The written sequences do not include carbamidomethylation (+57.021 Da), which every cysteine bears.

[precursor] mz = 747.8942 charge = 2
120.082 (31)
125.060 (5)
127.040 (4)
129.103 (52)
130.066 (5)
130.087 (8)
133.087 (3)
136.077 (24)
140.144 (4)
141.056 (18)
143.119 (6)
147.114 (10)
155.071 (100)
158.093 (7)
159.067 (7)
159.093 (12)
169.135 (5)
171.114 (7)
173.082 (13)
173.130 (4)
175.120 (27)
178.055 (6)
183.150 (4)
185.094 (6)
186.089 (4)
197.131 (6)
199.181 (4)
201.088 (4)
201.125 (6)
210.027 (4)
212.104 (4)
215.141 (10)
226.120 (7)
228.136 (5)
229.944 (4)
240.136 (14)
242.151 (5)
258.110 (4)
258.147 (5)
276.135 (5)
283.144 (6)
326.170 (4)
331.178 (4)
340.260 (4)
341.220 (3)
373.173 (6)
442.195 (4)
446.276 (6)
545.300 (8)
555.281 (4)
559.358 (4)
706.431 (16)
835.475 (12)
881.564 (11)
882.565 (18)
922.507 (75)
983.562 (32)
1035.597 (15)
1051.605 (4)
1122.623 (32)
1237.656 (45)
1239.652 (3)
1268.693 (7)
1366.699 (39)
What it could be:
- KEDSISEFLSLAR	99%
Mods: none | Theoretical neutral mass: 1493.7726 Da | Bond coverage: 10 of 12 | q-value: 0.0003 | Protein match: G patch domain-containing protein 1 (GPATCH1, Q9BRR8) | Organism: Homo sapiens | Observed mass: 1493.774 Da
What each peak is:
ion	m/z
immonium F	120.08
y1-NH3	158.09
int. SI-CO	173.13
y1	175.12
int. SI	201.13
b2-H2O	240.14
b2	258.15
b3	373.17
b4-H2O	442.20
y4	446.28
b5-H2O	555.28
y5	559.36
y6	706.43
y7	835.48
y8	922.51
y9	1035.60
y10	1122.62
y11	1237.66
y12	1366.70

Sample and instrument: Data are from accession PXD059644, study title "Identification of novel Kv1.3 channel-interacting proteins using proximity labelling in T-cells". The sample material stems from Homo sapiens. Sample conditions: strain: Jurkat clone E6-1; material: cells; medium: RPMI-1640 with 10% FBS. Enzyme: trypsin. MS instrument: Q Exactive. Where isotope peaks gave a fragment's charge, it was converted to its singly charged m/z.